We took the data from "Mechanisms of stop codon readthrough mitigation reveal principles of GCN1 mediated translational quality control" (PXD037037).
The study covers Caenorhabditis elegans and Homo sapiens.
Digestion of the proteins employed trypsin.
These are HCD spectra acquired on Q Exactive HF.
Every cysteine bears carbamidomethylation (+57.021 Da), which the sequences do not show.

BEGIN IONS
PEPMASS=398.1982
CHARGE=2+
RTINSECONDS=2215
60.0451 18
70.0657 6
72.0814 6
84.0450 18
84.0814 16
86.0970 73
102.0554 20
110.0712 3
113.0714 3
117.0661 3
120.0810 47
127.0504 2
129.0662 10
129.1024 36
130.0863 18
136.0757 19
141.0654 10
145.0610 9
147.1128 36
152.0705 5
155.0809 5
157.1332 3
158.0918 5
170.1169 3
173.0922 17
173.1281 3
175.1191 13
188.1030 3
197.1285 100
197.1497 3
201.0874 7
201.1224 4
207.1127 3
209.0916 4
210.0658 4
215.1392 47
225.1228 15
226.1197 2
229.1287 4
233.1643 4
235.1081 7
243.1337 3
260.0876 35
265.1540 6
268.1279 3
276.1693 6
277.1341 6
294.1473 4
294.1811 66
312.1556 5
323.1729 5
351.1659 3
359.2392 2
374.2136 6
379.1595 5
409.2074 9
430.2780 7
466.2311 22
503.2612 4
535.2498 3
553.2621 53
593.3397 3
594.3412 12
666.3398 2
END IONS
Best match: ELSGDFK
Estimated confidence: very high
Alternatives: n/a
Theoretical neutral mass: 794.3810 Da | Precursor mass error: +1.0 ppm | Explained intensity: 66% | Cleavages seen: 6 of 6 | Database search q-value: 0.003 | Protein: Annexin (nex-3, Q27473) | Observed mass: 794.382 Da
Peak labels:
* 60.0451 = imm(S)
* 84.0450 = imm(E-H2O)
* 84.0814 = imm(K-NH3)
* 86.0970 = imm(L/I)
* 102.0554 = a1
* 117.0661 = internal SG-CO
* 120.0810 = imm(F)
* 127.0504 = internal SG-H2O
* 129.1024 = y1-H2O
* 130.0863 = y1-NH3
* 145.0610 = internal SG
* 147.1128 = y1
* 173.1281 = internal LS-CO
* 201.1224 = internal LS
* 215.1392 = a2
* 225.1228 = b2-H2O
* 243.1337 = b2
* 260.0876 = internal SGD
* 268.1279 = y5-H2O²⁺
* 276.1693 = y2-H2O
* 277.1341 = y5²⁺
* 294.1811 = y2
* 312.1556 = b3-H2O
* 409.2074 = y3
* 466.2311 = y4
* 535.2498 = y5-H2O
* 553.2621 = y5
* 666.3398 = y6